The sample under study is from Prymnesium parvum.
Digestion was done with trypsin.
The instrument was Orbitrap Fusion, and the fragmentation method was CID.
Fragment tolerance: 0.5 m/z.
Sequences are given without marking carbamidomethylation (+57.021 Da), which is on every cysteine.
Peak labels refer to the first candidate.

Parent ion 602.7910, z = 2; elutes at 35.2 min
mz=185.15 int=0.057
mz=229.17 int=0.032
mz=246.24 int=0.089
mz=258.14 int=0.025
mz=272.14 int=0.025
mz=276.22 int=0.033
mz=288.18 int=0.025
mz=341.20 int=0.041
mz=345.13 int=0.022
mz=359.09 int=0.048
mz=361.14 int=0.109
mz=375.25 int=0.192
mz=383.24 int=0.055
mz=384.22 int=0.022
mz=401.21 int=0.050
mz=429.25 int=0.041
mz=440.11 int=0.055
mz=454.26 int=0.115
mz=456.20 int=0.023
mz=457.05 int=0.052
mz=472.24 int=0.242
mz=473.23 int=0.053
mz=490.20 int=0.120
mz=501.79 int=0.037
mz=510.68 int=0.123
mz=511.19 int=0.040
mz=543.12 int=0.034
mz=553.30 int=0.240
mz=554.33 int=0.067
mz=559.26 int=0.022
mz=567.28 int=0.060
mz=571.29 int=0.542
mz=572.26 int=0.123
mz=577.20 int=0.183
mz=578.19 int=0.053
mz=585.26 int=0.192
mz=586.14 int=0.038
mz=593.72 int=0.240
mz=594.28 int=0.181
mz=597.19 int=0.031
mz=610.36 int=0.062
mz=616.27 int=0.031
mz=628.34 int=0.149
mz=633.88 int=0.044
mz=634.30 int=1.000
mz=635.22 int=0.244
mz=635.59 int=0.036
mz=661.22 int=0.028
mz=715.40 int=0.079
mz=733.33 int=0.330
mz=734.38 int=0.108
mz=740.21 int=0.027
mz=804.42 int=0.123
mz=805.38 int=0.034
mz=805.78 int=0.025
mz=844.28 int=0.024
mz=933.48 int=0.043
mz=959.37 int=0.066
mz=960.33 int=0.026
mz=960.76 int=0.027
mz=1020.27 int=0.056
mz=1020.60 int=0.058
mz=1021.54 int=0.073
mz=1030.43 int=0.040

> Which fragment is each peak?
185.15 b2
229.17 y2-17
246.24 y2
272.14 b3
361.14 y3
383.24 b4-18
401.21 b4
454.26 b5-18
472.24 b5
490.20 y4
510.68 y10(2+)
553.30 b6-18
554.33 b6-18 iso1
559.26 y5-18
567.28 y11(2+)
571.29 b6
572.26 b6 iso1
577.20 y5
578.19 y5 iso1
593.72 prec-18(2+)
610.36 b7-18
616.27 y6-18
628.34 b7
634.30 y6
635.22 y6 iso1
733.33 y7
734.38 y7 iso1
804.42 y8
805.38 y8 iso1
933.48 y9
959.37 b10
960.33 b10 iso1
1020.60 y10
1030.43 b11

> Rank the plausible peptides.
ALSEAVGSEDAR
P(correct): 99%
Alternatives: none in contention

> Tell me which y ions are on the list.
y2, y3, y4, y5, y6, y7, y8, y9, y10 and y11.

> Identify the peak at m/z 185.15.
You are looking at b2 at m/z 185.15, which corresponds to the first 2 residues (AL), charge 1+.

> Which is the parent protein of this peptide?
SHSP domain-containing protein (AB1Y20_009361, A0AB34K1U6), residues 205 to 216.

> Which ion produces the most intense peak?
The ion y6 gives the peak at m/z 634.30; it corresponds to the last 6 residues (GSEDAR), charge 1+.